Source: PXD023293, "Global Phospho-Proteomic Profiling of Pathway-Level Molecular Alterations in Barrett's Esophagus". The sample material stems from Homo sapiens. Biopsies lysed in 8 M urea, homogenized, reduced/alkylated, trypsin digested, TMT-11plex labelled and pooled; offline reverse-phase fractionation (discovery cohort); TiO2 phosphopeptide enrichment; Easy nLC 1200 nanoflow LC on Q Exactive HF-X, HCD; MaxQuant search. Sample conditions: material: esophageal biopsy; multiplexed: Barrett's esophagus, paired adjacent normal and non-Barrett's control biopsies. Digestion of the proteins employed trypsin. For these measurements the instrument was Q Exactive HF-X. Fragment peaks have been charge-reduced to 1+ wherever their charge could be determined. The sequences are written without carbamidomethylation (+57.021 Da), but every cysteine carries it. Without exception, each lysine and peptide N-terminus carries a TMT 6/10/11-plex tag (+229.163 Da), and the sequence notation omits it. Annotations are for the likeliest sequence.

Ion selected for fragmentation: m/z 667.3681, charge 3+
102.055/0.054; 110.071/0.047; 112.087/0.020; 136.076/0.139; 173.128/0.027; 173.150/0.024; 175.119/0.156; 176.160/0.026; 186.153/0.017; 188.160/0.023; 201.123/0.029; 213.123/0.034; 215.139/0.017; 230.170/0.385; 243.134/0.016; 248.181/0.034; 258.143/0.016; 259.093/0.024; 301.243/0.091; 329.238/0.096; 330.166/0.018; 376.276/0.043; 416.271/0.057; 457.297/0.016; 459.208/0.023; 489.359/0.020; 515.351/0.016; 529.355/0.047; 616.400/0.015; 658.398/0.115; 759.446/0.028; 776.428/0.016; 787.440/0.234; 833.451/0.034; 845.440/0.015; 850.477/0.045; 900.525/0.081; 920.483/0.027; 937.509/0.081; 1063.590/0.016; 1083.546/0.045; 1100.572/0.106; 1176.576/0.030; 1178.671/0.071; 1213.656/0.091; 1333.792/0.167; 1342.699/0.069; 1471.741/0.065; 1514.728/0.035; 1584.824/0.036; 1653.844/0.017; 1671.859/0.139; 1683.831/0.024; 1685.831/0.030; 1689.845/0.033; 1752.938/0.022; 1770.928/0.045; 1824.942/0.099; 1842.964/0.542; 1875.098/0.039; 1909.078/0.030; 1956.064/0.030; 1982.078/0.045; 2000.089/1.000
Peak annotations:
- y1, 175.119
- y5, 850.477
- y6, 937.509
- y7, 1100.572
- y8, 1213.656
- y9, 1342.699
- y10, 1471.741
- y11, 1584.824
- y12, 1671.859
- b1, 329.238
- b2, 416.271
- b3, 529.355
- b4, 658.398
- b5, 787.440
- b6, 900.525
- b7, 1063.590
- y2-17, 515.351
- y3-17, 616.400
- y4-17, 776.428
- y5-17, 833.451
- y6-17, 920.483
- y7-17, 1083.546
- y12-18, 1653.844
- a1, 301.243
- a5, 759.446
- p, 2000.089
- SLE internal, 330.166
- SLEE internal, 459.208
- imm(E), 102.055
- imm(R-17), 112.087
- imm(Y), 136.076
- intact tag, 230.170
Rank 1: VSLEEIYSGCTKR
Certainty: high, 99%
Competing matches: nothing close
Mods: only the fixed ones
Molecular formula: C81[13C]8H148N20[15N]2O27S
Monoisotopic mass: 1999.0814 Da
Precursor mass error: +0.5 ppm
Bond coverage: 9 of 12
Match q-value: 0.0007
Protein match: DnaJ homolog subfamily B member 4 (DNAJB4, Q9UDY4)
Residues: 166-178
Residues whose order the peaks leave open: G9-K12